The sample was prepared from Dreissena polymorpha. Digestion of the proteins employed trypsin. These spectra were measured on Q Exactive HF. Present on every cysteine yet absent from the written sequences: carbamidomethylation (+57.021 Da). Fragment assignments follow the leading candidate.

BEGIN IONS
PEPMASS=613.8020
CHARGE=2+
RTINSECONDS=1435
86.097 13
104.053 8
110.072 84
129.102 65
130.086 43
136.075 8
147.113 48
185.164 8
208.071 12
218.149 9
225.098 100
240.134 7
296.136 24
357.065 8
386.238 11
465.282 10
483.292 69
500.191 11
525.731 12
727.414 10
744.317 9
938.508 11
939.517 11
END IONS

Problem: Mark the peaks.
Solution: 147.113 y1; 218.149 y2; 386.238 y4; 483.292 y5; 727.414 y7; 225.098 b2; 296.136 b3; 500.191 b5; 744.317 b7; 129.102 y1-H2O; 130.086 y1-NH3; 938.508 y10-CH4SO; 240.134 internal PAA; 104.053 M immonium; 110.072 H immonium; 939.517 y10-CH4SO isotope

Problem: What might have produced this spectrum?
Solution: {"SHAGM[+15.9949]PFPPAAK": "99%"}